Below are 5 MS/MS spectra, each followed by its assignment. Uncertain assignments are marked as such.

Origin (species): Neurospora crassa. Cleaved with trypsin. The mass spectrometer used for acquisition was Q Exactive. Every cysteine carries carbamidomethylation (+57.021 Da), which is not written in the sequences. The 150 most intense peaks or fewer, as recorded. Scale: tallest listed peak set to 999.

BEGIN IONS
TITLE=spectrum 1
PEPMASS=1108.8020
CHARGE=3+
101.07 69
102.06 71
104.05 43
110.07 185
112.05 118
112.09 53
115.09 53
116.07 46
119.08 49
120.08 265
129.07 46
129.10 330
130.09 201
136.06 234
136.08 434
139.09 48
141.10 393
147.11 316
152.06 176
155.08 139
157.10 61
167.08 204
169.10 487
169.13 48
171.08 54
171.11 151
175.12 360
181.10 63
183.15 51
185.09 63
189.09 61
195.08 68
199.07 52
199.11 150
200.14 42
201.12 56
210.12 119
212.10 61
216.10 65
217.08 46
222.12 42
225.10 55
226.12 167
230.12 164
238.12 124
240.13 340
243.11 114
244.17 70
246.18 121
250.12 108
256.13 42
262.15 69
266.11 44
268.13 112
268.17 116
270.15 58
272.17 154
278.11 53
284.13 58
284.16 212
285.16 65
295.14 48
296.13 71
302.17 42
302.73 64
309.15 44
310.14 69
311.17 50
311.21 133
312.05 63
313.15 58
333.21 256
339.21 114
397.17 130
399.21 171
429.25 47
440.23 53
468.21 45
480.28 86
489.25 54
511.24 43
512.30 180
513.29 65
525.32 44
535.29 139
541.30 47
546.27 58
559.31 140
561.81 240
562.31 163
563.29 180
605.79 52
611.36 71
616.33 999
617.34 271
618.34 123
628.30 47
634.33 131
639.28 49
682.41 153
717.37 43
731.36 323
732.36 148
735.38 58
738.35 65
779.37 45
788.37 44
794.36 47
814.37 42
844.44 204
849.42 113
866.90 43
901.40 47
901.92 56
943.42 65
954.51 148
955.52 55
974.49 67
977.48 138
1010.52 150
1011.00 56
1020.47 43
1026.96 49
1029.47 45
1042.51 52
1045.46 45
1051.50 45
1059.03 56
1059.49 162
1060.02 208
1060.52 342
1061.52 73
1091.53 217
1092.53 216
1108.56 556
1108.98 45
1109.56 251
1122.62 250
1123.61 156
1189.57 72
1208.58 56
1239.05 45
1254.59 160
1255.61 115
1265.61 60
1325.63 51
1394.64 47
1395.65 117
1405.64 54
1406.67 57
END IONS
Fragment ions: y(1) (147.11); y(2) (246.18); y(3) (333.21); y(5) (559.31); y(6) (616.33); y(7) (731.36); y(8) (844.44); y(10) (1060.52); b(2) (169.10); b(3) (240.13); b(4) (339.21); b(6) (563.29); b(7) (634.33); b(8) (735.38); b(9) (849.42); b(10) (977.48); b(10)^2 (489.25); b(11) (1091.53); b(11)^2 (546.27); b(12) (1254.59); b(13) (1325.63); y(1)-H2O (129.10); y(1)-NH3 (130.09); y(5)-H2O (541.30); y(10)-H2O (1042.51); y(11)-H2O (1189.57); y(13)-H3PO4 (1405.64); y(16)-H3PO4^2 (866.90); b(3)-H2O (222.12); b(8)-H2O (717.37); b(14)-H3PO4 (1394.64); a(2) (141.10); a(4) (311.21); int GP (155.08); int AV (171.11); int PT-H2O (181.10); int SE-CO (189.09); int SE-H2O (199.07); int PT (199.11); int TN (216.10); int SE (217.08); int SH (225.10); int NQ (243.11); int NY-CO (250.12); int GPE-H2O (266.11); int PAV (268.17); int NY (278.11); int GPE (284.13); Imm-Q (101.07); Imm-E (102.06); Imm-H (110.07); Imm-F (120.08); Imm-Y (136.08); y(6) isotope (617.34); y(6) 2nd isotope (618.34); y(7) isotope (732.36); y(10) isotope (1061.52); b(14)-H3PO4 isotope (1395.65)
Peptide call: APAVSHATNQNYAS(+79.97)PTES(+79.97)EFSELDGPESVK picked at isotope +2 [0.70]; alternatively APAVSHATNQNYAS(+79.97)PT(+79.97)ESEFSELDGPESVK picked at isotope +2 [0.10]; alternatively APAVSHATNQNYAS(+79.97)PTESEFS(+79.97)ELDGPESVK picked at isotope +2 [0.10]; alternatively APAVSHATNQNYASPT(+79.97)ES(+79.97)EFSELDGPESVK picked at isotope +2 [0.05]
Localization is not certain.
Organism: Neurospora crassa

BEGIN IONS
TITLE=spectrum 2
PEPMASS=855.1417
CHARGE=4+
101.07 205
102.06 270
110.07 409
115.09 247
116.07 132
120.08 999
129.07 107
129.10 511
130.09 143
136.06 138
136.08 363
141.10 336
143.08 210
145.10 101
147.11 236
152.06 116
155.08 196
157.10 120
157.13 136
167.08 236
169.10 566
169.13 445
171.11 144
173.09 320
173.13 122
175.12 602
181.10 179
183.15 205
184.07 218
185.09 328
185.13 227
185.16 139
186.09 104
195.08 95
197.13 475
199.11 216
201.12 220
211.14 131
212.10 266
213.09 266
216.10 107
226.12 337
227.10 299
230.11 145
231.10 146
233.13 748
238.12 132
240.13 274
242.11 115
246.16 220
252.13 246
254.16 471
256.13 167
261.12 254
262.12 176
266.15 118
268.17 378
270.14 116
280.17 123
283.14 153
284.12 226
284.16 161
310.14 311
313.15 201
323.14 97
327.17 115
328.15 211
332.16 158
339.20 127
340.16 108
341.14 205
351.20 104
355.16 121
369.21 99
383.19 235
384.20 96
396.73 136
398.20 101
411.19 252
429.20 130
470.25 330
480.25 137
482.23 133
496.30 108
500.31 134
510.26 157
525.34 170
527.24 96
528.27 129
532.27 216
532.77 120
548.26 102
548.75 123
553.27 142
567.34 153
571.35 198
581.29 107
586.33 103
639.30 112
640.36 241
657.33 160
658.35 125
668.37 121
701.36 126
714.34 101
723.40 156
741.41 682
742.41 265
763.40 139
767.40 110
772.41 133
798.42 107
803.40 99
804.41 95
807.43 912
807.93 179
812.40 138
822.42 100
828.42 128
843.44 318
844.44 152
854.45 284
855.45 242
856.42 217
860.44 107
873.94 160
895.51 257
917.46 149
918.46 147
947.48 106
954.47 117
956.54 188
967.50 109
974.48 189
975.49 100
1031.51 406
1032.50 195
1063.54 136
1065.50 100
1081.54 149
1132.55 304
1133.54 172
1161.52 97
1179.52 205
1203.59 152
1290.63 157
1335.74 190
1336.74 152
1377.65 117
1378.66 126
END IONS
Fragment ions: y(1) (175.12); y(2) (246.16); y(4) (470.25); y(6) (640.36); y(8) (860.44); y(9) (917.46); y(10) (974.48); y(11) (1031.51); y(12) (1132.55); y(13) (1203.59); y(14) (1290.63); y(15) (1377.65); y(24)^3 (714.34); b(2) (254.16); b(10) (1179.52); b(7)-H3PO4 (741.41); b(7)-H2O^2 (411.19); b(9)-H3PO4 (967.50); b(10)-H3PO4 (1081.54); b(10)-H2O (1161.52); int GAG (186.09); int GAT-H2O (212.10); int TGG (216.10); int GAT (230.11); int PEN-H2O (323.14); int PYA (332.16); int PEN (341.14); Imm-E (102.06); Imm-H (110.07); Imm-F (120.08); Imm-Y (136.08); b(7)-H3PO4 isotope (742.41); y(9) isotope (918.46); y(10) isotope (975.49); y(11) isotope (1032.50); y(15) isotope (1378.66)
Peptide call: RPFVAST(+79.97)PENPYAGAGATATSSATGGGGYGISHAR picked at isotope +1 [0.55]; alternatively RPFVAS(+79.97)TPENPYAGAGATATSSATGGGGYGISHAR picked at isotope +1 [0.35]
Localization is not certain.
Organism: Neurospora crassa

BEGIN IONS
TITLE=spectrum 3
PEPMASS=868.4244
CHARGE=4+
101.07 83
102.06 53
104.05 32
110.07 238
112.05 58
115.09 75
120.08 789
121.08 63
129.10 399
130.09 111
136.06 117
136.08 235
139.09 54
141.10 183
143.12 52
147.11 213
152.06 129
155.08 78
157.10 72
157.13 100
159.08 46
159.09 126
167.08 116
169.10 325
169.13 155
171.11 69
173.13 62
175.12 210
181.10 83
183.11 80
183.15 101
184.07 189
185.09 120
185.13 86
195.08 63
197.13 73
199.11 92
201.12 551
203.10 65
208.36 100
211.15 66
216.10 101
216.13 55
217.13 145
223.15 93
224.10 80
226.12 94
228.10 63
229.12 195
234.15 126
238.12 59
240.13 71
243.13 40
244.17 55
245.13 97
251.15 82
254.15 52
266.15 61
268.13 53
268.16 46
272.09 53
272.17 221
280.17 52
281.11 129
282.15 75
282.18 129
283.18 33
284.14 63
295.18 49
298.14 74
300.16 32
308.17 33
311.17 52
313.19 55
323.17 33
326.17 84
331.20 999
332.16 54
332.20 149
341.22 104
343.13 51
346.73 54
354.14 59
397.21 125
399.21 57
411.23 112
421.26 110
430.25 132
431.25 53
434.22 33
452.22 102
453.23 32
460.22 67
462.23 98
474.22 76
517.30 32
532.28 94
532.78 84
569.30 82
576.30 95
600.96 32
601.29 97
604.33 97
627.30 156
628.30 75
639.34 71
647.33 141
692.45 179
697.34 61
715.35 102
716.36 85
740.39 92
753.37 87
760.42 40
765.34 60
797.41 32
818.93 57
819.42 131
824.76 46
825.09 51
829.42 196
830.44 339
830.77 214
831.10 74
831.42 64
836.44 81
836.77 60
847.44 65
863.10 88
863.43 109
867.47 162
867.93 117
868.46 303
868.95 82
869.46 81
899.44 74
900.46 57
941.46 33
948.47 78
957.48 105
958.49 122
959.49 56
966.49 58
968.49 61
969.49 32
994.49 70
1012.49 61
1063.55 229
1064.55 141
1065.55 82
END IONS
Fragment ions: y(1) (147.11); y(2) (234.15); y(3) (331.20); y(5) (517.30); y(6) (604.33); y(8) (819.42); y(9) (966.49); y(10) (1063.55); y(10)^2 (532.28); y(14)^2 (765.34); y(18)^2 (957.48); b(2) (229.12); b(3) (326.17); b(4) (397.21); b(6) (639.34); b(7) (740.39); b(9) (968.49); y(1)-H2O (129.10); y(1)-NH3 (130.09); y(2)-H2O (216.13); y(3)-H2O (313.19); y(3)-H2O^2 (157.10); y(9)-H2O (948.47); a(2) (201.12); precursor^4 (867.93); int SGA (216.10); int LPA (282.18); int AID (300.16); int PFS (332.16); int PFSQ (460.22); int PALETD (627.30); Imm-Q (101.07); Imm-E (102.06); Imm-F (120.08); Imm-F isotope (121.08); y(3) isotope (332.20); y(10)^2 isotope (532.78); int PALETD isotope (628.30); b(9) isotope (969.49); y(10) isotope (1064.55); y(10) 2nd isotope (1065.55)
Peptide call: DLPALETDLGSGAIDSSALIS(+79.97)PTTPFSQSSVPSK picked at isotope +2 [0.45]; alternatively DLPALETDLGSGAIDSSALISPTT(+79.97)PFSQSSVPSK picked at isotope +2 [0.15]; alternatively DLPALETDLGS(+79.97)GAIDSSALISPTTPFSQSSVPSK picked at isotope +2 [0.10]; alternatively DLPALETDLGSGAIDSS(+79.97)ALISPTTPFSQSSVPSK picked at isotope +2 [0.05]
Localization is not certain.

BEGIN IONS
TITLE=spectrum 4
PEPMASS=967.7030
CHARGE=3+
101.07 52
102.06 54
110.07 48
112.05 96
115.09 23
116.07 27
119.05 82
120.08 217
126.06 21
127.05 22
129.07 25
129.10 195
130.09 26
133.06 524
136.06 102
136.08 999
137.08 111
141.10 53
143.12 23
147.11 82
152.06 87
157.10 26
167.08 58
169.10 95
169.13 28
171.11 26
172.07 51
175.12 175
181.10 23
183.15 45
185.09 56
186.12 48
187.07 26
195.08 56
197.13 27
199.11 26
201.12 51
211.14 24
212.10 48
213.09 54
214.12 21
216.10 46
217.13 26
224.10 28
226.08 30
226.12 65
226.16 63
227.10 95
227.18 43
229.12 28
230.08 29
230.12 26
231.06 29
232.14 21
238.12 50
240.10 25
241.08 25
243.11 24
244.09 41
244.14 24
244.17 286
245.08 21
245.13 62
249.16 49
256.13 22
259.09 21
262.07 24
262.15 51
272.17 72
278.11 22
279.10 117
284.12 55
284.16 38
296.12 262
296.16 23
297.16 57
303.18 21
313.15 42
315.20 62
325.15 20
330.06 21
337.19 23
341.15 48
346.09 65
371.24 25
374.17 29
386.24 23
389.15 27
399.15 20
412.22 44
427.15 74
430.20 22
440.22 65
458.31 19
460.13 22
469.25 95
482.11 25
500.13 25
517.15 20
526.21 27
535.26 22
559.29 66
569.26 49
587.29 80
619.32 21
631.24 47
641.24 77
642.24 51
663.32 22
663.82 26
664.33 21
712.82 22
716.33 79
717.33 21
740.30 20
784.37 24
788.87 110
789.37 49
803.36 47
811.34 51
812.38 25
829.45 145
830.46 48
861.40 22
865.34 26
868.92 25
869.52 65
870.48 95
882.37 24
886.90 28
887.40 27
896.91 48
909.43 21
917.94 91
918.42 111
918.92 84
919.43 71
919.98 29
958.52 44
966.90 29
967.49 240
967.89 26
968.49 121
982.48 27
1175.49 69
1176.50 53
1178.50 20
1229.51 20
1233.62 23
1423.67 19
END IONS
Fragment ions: y(1) (133.06); y(2) (296.12); b(2) (245.13); b(3) (374.17); b(6) (587.29); b(7) (716.33); b(8) (803.36); b(13) (1175.49); y(2)-H2O (278.11); y(2)-NH3 (279.10); b(14)-NH3 (1229.51); a(2) (217.13); a(6) (559.29); int GGV (214.12); int EGG-H2O (226.08); int AGN (243.11); int EGG (244.09); int PEG (284.12); int PEGG (341.15); int DDD (346.09); int PEGGV (440.22); int PEGGVE (569.26); Imm-E (102.06); Imm-F (120.08); Imm-Y (136.08); Imm-Y isotope (137.08); b(7) isotope (717.33)
Peptide call: FPEGGVESSGNGGAGNS(+79.97)FGDAGNDDDLYN picked at isotope +2 [0.55]; alternatively FPEGGVESSGN(+0.98)GGAGNS(+79.97)FGDAGNDDDLYN picked at isotope +1 [0.15]; alternatively FPEGGVESSGNGGAGNS(+79.97)FGDAGN(+0.98)DDDLYN picked at isotope +1 [0.10]; alternatively FPEGGVESSGNGGAGN(+0.98)S(+79.97)FGDAGNDDDLYN picked at isotope +1 [0.10]
A deamidated peptide is hard to tell from a heavier isotope of the unmodified one.
Organism: Neurospora crassa

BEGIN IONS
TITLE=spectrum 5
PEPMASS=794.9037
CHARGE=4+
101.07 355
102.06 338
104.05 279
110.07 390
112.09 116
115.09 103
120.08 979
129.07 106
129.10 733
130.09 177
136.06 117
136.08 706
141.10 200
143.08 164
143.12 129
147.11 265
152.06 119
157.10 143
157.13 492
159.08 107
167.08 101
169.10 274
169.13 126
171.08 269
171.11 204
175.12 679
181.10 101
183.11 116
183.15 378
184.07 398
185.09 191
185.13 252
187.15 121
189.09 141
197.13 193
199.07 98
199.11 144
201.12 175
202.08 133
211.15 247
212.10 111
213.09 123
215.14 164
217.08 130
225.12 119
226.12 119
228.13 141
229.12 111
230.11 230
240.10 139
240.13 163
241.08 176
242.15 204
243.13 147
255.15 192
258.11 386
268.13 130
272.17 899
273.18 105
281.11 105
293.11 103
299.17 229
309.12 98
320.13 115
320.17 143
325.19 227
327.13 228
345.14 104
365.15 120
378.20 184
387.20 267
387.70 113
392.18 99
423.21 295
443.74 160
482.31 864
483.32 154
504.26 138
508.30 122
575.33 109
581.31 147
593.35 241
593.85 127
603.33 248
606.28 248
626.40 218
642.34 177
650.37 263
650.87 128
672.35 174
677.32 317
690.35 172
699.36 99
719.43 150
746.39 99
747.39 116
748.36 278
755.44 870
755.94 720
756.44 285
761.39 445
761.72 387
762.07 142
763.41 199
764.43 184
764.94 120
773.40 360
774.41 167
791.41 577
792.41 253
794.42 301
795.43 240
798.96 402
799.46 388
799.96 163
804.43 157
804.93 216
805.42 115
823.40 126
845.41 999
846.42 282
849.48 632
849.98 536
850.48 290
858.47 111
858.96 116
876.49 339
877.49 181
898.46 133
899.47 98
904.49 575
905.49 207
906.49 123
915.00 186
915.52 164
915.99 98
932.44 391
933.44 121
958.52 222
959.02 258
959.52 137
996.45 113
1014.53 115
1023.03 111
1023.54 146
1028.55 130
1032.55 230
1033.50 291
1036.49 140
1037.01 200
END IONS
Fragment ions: y(1) (175.12); y(2) (272.17); y(4) (482.31); y(12)^2 (642.34); y(13)^2 (699.36); y(15)^2 (804.43); y(17)^2 (898.46); b(2) (320.17); b(4) (504.26); b(5) (603.33); b(6) (690.35); b(7) (791.41); b(8) (904.49); b(9) (1032.55); b(10)^2 (581.31); y(2)-NH3 (255.15); y(7)-H3PO4 (719.43); y(12)-H3PO4^2 (593.35); y(13)-H3PO4^2 (650.37); y(14)-NH3^2 (747.39); y(15)-H3PO4^2 (755.44); y(16)-H3PO4^2 (798.96); y(17)-H3PO4^2 (849.48); y(18)-H3PO4^2 (915.00); y(19)-H3PO4^2 (958.52); y(20)-H3PO4^2 (1023.03); b(6)-H2O (672.35); b(7)-H2O (773.40); b(7)-H2O^2 (387.20); b(8)-H2O^2 (443.74); b(9)-H2O (1014.53); a(5) (575.33); a(8) (876.49); int PAA (240.13); int SMT (320.13); int PIN (325.19); int QES-H2O (327.13); int QES (345.14); Imm-Q (101.07); Imm-E (102.06); Imm-M (104.05); Imm-R-NH3 (112.09); Imm-Y (136.08); y(2) isotope (273.18); b(7)-H2O^2 isotope (387.70); y(4) isotope (483.32); y(12)-H3PO4^2 isotope (593.85); y(15)-H3PO4^2 isotope (755.94); y(15)-H3PO4^2 2nd isotope (756.44); b(7)-H2O isotope (774.41); b(7) isotope (792.41); y(16)-H3PO4^2 isotope (799.46); y(16)-H3PO4^2 2nd isotope (799.96); y(15)^2 isotope (804.93); y(17)-H3PO4^2 isotope (849.98); y(17)-H3PO4^2 2nd isotope (850.48); a(8) isotope (877.49); b(8) isotope (905.49); b(8) 2nd isotope (906.49); y(19)-H3PO4^2 isotope (959.02); y(19)-H3PO4^2 2nd isotope (959.52); y(20)-H3PO4^2 isotope (1023.54)
Peptide call: RYPSVSTIQESMTSPINPAAARPAS(+79.97)PLPR picked at isotope +2 [0.99]
Elemental formula: C134H221N40O45PS
Calculated monoisotopic mass: 3173.5693 Da
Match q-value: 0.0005
Organism: Neurospora crassa
Order taken from the database: R1-Y2, P3-S4, S11-M12, T13-S14, P15-I16, P18-S25, P26-L27